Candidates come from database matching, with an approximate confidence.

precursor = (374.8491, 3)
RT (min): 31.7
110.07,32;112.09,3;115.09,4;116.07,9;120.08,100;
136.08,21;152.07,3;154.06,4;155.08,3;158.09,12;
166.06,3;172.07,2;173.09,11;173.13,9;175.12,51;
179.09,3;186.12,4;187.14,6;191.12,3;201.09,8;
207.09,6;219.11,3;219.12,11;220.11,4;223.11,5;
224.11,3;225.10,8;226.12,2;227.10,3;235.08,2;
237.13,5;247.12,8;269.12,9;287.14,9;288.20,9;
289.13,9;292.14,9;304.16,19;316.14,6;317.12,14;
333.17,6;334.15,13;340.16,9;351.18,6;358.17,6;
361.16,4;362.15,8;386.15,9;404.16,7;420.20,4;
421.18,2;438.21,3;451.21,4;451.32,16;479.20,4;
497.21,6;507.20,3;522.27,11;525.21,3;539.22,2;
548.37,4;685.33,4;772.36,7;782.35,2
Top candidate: NVHSYFAER, near certain
Mods: none
Monoisotopic mass: 1121.5254 Da
Precursor mass error: +0.1 ppm
Share of listed intensity explained: 62%
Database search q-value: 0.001
Protein match: Annexin A8 (Anxa8, O35640)
Protein positions: 253-261
Protein's organism: Mus musculus
Labelled peaks:
110.07,32 immonium H;112.09,3 immonium R-NH3;115.09,4 n/a;116.07,9 n/a;120.08,100 immonium F;
136.08,21 immonium Y;152.07,3 n/a;154.06,4 n/a;155.08,3 n/a;158.09,12 y1-NH3;
166.06,3 n/a;172.07,2 n/a;173.09,11 internal AE-CO;173.13,9 n/a;175.12,51 y1;
179.09,3 n/a;186.12,4 a2;187.14,6 n/a;191.12,3 internal FA-CO;201.09,8 internal AE;
207.09,6 internal HS-H2O;219.11,3 internal FA;219.12,11 n/a;220.11,4 n/a;223.11,5 n/a;
224.11,3 n/a;225.10,8 internal HS;226.12,2 n/a;227.10,3 n/a;235.08,2 n/a;
237.13,5 internal VH;247.12,8 n/a;269.12,9 n/a;287.14,9 y2-NH3;288.20,9 n/a;
289.13,9 n/a;292.14,9 n/a;304.16,19 y2;316.14,6 n/a;317.12,14 n/a;
333.17,6 b3-H2O;334.15,13 b3-NH3;340.16,9 n/a;351.18,6 b3;358.17,6 y3-NH3;
361.16,4 n/a;362.15,8 n/a;386.15,9 n/a;404.16,7 n/a;420.20,4 b4-H2O;
421.18,2 b4-NH3;438.21,3 b4;451.21,4 n/a;451.32,16 n/a;479.20,4 n/a;
497.21,6 n/a;507.20,3 n/a;522.27,11 y4;525.21,3 n/a;539.22,2 n/a;
548.37,4 n/a;685.33,4 y5;772.36,7 y6;782.35,2 n/a

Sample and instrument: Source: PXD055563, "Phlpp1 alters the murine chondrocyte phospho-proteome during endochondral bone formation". The sample derives from Mus musculus. Sample details: material: chondrocytes; extract: total protein (unenriched); fraction: 09. Digestion: trypsin. The peptides were measured on Orbitrap Fusion Lumos.